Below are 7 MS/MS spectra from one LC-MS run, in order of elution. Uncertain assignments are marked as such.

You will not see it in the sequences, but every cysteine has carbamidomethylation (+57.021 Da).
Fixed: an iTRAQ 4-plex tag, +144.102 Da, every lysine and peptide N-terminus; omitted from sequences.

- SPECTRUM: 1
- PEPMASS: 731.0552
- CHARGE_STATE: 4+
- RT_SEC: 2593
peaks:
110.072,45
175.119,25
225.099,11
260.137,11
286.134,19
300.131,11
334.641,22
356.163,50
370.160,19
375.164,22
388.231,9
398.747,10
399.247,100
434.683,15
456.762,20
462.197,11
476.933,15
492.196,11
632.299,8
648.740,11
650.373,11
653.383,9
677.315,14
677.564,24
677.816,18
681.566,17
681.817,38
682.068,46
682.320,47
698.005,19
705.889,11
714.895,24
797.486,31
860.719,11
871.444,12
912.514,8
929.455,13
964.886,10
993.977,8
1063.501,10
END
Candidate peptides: {"DDSHS[Phospho]AEDS[Phospho]EDEKDDHKNVR selected as M+1": "98%"}
Intensity explained: 55%; Cleavages seen: 10 of 19
Marked peaks: imm H = 110.072 | y1 = 175.119 | internal-SH = 225.099 | b1 = 260.137 | b4^2 = 300.131 | b5-H3PO4^2 = 334.641 | b6-H3PO4^2 = 370.160 | b2 = 375.164 | y3 = 388.231 | y5^2 = 399.247 | b7-H3PO4^2 = 434.683 | y6^2 = 456.762 | b3 = 462.197 | y9^3 = 476.933 | b8-H3PO4^2 = 492.196 | internal-DEKD = 632.299 | y8^2 = 650.373 | y9-H2O^2 = 705.889 | y9^2 = 714.895 | y5 = 797.486 | y12-H3PO4^2 = 871.444 | y6 = 912.514

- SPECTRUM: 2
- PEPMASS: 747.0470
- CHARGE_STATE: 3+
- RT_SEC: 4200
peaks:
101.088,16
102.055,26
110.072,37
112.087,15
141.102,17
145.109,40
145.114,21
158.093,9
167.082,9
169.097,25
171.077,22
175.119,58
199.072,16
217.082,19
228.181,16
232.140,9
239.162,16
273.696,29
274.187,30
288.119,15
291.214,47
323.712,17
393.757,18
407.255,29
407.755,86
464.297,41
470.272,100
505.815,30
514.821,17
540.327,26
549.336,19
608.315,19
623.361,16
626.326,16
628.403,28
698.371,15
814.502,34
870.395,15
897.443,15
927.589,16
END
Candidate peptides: {"AKGTPALTSEAAQSS[Phospho]PPTR selected as M+1": "80%", "AKGTPALTSEAAQS[Phospho]SPPTR selected as M+1": "10%", "another sequence or form": "10%"}
Marked peaks (top candidate): imm E = 102.055 | imm R-NH3 = 112.087 | internal-PA-CO = 141.102 | whole tag = 145.109 | y1-NH3 = 158.093 | internal-PA = 169.097 | y1 = 175.119 | internal-SE-H2O = 199.072 | internal-SE = 217.082 | internal-SEA = 288.119 | b4^2 = 323.712 | b6^2 = 407.755 | b7^2 = 464.297 | y4 = 470.272 | b8-H2O^2 = 505.815 | b8^2 = 514.821 | b9-H2O^2 = 549.336 | y6-H3PO4 = 626.326 | b4-H2O = 628.403 | b6 = 814.502 | b7 = 927.589

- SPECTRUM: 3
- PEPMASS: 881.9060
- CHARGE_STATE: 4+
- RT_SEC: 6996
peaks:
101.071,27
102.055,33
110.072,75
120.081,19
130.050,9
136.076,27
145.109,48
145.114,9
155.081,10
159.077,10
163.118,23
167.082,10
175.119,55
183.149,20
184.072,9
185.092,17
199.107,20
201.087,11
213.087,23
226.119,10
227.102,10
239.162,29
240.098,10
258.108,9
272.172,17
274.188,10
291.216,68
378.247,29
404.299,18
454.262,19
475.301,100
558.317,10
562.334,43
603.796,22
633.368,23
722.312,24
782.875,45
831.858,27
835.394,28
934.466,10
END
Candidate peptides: {"DIKFDDS[Phospho]DTEQIAEEGDDNLANSASPSK selected as M+1": "70%", "DIKFDDS[Phospho]DTEQIAEEGDDN[Deamidated]LANSASPSK": "10%", "DIKFDDSDT[Phospho]EQIAEEGDDNLANSASPSK selected as M+1": "10%", "another sequence or form": "10%"}
Marked peaks (top candidate): imm Q = 101.071 | imm E = 102.055 | imm F = 120.081 | whole tag = 145.109 | y1-NH3 = 274.188 | y1 = 291.216 | y2 = 378.247 | b5^2 = 454.262 | y3 = 475.301 | y4 = 562.334 | b8-H3PO4^2 = 603.796 | y5 = 633.368 | b11-H3PO4^2 = 782.875 | b11^2 = 831.858

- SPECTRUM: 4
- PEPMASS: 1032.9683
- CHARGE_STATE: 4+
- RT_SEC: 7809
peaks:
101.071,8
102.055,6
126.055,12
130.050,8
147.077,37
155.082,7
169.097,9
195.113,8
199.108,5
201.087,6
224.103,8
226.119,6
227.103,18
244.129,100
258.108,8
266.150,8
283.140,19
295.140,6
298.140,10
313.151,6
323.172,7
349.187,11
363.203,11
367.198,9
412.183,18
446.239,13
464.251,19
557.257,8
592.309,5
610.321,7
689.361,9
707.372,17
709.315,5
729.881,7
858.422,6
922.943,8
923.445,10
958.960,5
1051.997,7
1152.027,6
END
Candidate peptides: {"QVFRLEEGVAS[Phospho]DEEEAEGAEPGSAPGQEPEAPPPATPQ selected as M+2": "30%", "Q[Deamidated]VFRLEEGVAS[Phospho]DEEEAEGAEPGSAPGQEPEAPPPATPQ selected as M+1": "25%", "another sequence or form": "45%"}
Marked peaks (top candidate): imm Q = 101.071 | imm E = 102.055 | y1-NH3 = 130.050 | y1 = 147.077 | internal-PG = 155.082 | internal-AP = 169.097 | internal-PP = 195.113 | internal-TP = 199.108 | internal-EA = 201.087 | y2-H2O = 226.119 | y2-NH3 = 227.103 | y2 = 244.129 | internal-QE = 258.108 | internal-APP = 266.150 | internal-PGQ = 283.140 | internal-AEP = 298.140 | internal-PGSA = 313.151 | internal-APPP = 363.203 | internal-PPAT = 367.198 | internal-PGQE = 412.183 | internal-PPPAT = 464.251 | y6-H2O = 592.309 | y6 = 610.321 | y7-H2O = 689.361 | y7 = 707.372 | b14-H3PO4^2 = 858.422 | b15-H3PO4^2 = 922.943 | b15-H3PO4^2 iso1 = 923.445

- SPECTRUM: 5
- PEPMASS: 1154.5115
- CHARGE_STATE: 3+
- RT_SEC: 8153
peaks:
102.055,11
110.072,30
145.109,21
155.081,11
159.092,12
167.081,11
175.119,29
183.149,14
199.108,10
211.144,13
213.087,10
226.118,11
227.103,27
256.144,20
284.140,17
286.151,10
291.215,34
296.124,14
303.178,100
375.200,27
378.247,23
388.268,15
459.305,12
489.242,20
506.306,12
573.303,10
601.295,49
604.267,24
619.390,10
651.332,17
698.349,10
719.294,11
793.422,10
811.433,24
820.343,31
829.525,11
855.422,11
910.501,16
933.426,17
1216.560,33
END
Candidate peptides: {"ETPEPLVEEGPQS[Phospho]PEGESQPWLTDDADQR selected as M+1": "55%", "ETPEPLVEEGPQSPEGES[Phospho]QPWLTDDADQR selected as M+1": "30%", "another sequence or form": "15%"}
Marked peaks (top candidate): imm E = 102.055 | whole tag = 145.109 | internal-GP = 155.081 | imm W = 159.092 | y1 = 175.119 | internal-PL-CO = 183.149 | internal-TP = 199.108 | internal-PL = 211.144 | internal-PQ = 226.118 | internal-PE = 227.103 | internal-PW-CO = 256.144 | internal-PW = 284.140 | y2-NH3 = 286.151 | y2 = 303.178 | b2 = 375.200 | y4 = 489.242 | a4 = 573.303 | b4 = 601.295 | y5 = 604.267 | b5 = 698.349 | y6 = 719.294 | b6-H2O = 793.422 | b6 = 811.433 | y7 = 820.343 | b7 = 910.501 | y8 = 933.426 | y10 = 1216.560

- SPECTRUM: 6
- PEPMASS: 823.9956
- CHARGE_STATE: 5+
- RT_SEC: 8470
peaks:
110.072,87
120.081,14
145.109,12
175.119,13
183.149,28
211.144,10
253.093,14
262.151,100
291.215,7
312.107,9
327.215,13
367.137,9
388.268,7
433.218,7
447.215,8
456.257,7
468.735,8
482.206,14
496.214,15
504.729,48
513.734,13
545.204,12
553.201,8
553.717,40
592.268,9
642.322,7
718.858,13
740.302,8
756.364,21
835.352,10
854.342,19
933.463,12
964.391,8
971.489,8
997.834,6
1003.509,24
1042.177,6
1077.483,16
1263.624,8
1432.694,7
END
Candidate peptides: {"S[Phospho]LEGENHDPLSSVVKEEQMAESKLENESQDSR selected as M+2": "85%", "another sequence or form": "15%"}
Intensity explained: 81%; Cleavages seen: 12 of 31
Marked peaks: imm H = 110.072 | whole tag = 145.109 | y1 = 175.119 | internal-PL-CO = 183.149 | internal-PL = 211.144 | internal-HD = 253.093 | y2 = 262.151 | b1 = 312.107 | b2-H3PO4 = 327.215 | internal-NHD = 367.137 | b7-H3PO4^2 = 447.215 | b3-H3PO4 = 456.257 | b8-H3PO4^2 = 504.729 | b8-NH3^2 = 545.204 | b8^2 = 553.717 | y5 = 592.268 | b5-H3PO4 = 642.322 | y11^2 = 718.858 | b5 = 740.302 | b6-H3PO4 = 756.364 | y7 = 835.352 | b6 = 854.342 | y22^3 = 933.463 | y8 = 964.391 | y24^3 = 1003.509 | y9 = 1077.483

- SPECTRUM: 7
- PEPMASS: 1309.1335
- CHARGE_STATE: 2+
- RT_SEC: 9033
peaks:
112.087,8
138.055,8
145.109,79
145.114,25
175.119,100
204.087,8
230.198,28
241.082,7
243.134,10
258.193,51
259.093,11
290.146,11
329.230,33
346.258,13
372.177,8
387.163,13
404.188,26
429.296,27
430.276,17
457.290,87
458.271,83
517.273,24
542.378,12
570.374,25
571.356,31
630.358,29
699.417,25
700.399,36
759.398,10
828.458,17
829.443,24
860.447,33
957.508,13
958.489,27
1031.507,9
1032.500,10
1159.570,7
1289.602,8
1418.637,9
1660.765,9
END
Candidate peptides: {"IAQLEEELEEEQGN[Deamidated]TELINDR": "70%", "IAQLEEELEEEQ[Deamidated]GNTELINDR": "15%", "another sequence or form": "15%"}
Marked peaks (top candidate): imm R-NH3 = 112.087 | whole tag = 145.109 | y1 = 175.119 | a1 = 230.198 | internal-EE-H2O = 241.082 | internal-LE = 243.134 | b1 = 258.193 | internal-EE = 259.093 | y2 = 290.146 | b2 = 329.230 | internal-LEE = 372.177 | y3-NH3 = 387.163 | y3 = 404.188 | a3 = 429.296 | b3 = 457.290 | y4 = 517.273 | a4 = 542.378 | b4 = 570.374 | y5 = 630.358 | b5 = 699.417 | y6 = 759.398 | b6 = 828.458 | y7 = 860.447 | b7 = 957.508 | y9 = 1032.500 | y11 = 1289.602 | y12 = 1418.637 | y14 = 1660.765

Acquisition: Sample: Mus musculus. The sample: material: primary astrocytes; extract: singly phosphorylated peptides; fraction: 2. Enzyme used for proteolysis: trypsin. The measurements were made on Q Exactive.